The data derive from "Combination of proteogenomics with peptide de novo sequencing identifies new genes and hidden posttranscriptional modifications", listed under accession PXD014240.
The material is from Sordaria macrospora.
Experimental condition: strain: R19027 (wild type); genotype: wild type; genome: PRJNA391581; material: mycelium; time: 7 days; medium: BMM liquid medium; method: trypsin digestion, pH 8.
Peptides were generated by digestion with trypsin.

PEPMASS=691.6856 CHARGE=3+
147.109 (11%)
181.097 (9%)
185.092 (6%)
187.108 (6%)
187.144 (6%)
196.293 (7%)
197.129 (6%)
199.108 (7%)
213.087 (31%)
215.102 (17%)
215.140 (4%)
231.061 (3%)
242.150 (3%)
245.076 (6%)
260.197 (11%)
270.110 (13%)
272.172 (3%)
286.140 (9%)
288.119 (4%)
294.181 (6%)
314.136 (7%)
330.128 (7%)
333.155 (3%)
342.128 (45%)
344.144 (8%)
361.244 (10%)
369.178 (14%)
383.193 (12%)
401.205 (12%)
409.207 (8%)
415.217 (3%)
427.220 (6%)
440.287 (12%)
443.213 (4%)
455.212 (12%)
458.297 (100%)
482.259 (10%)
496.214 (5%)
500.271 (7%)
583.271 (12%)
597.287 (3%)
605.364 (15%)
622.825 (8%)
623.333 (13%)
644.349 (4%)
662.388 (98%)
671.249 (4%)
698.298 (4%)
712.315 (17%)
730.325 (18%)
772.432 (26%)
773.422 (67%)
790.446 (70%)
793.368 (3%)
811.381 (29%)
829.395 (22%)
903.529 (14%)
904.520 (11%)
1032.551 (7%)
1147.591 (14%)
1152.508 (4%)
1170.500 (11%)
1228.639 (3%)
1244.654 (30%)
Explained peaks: 260.197 = y_2, 361.244 = y_3, 458.297 = y_4, 605.364 = y_5, 662.388 = y_6, 790.446 = y_7, 903.529 = y_8, 1147.591 = y_10, 1244.654 = y_11, 622.825 = y_11++, 215.102 = b_2, 286.140 = b_3, 500.271 = b_5, 730.325 = b_7, 829.395 = b_8, 440.287 = y_4-H2O, 294.181 = y_5-H2O++, 772.432 = y_7-H2O, 773.422 = y_7-NH3, 369.178 = b_4-H2O, 482.259 = b_5-H2O, 597.287 = b_6-H2O, 712.315 = b_7-H2O, 811.381 = b_8-H2O, 1152.508 = b_11-H2O, 187.108 = a_2, 181.097 = int. PT-H2O, 185.092 = int. PD-CO, 187.144 = int. TL-CO, 197.129 = int. VP, 199.108 = int. PT, 213.087 = int. PD, 215.140 = int. TL, 231.061 = int. N(deam)D, 242.150 = int. IQ, 245.076 = int. DE, 270.110 = int. DAT-H2O, 288.119 = int. DAT, 330.128 = int. N(deam)DV, 333.155 = int. QGF, 342.128 = int. PDE, 344.144 = int. LN(deam)D, 401.205 = int. DATL, 443.213 = int. LN(deam)DV, 455.212 = int. PDEI, 583.271 = int. PDEIQ
Potential peptides:
- VDATLN(deam)DVPDEIQGFPTIK, 0.95
Mods: deamidation on N6 | Molecular formula: C92H145N21O33 | Intensity explained: 87% | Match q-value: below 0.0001 | Protein match: Protein disulfide-isomerase (SMACR_00384, A0A8S8ZR77) | Location: 416-434 | Organism: Sordaria macrospora | Observed mass: 2072.035 Da